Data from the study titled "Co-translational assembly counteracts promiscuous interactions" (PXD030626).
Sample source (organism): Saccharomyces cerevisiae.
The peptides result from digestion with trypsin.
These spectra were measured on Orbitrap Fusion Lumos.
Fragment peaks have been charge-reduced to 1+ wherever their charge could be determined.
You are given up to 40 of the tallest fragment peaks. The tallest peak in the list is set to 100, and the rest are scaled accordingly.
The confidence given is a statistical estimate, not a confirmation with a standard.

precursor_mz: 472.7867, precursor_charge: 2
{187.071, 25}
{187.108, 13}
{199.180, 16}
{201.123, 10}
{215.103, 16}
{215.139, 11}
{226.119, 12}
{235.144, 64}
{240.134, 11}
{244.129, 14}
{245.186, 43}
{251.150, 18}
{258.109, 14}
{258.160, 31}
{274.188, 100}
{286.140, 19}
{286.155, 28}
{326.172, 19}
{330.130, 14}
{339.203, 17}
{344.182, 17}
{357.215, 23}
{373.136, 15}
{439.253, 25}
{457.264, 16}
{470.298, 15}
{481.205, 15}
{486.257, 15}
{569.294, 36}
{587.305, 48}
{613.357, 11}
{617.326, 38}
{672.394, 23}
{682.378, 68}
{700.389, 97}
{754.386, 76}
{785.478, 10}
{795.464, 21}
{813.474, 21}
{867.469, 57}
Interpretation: DKIETLLI - near certain, 99%
Mods: none
Formula: C43H77N9O14
Monoisotopic mass: 943.5590 Da
Precursor error: -0.2 ppm
Cleavages seen: 6 of 7
From protein: 13 kDa ribonucleoprotein-associated protein (SNU13, P39990)
Position in protein: 119-126
Matched peaks: [(226.119, "b2-H2O"), (244.129, "b2"), (245.186, "y2"), (326.172, "internal IET-H2O"), (339.203, "b3-H2O"), (344.182, "internal IET"), (357.215, "b3"), (457.264, "internal IETL"), (486.257, "b4"), (569.294, "b5-H2O"), (587.305, "b5"), (672.394, "a6"), (682.378, "b6-H2O"), (700.389, "b6"), (785.478, "a7"), (795.464, "b7-H2O"), (813.474, "b7")]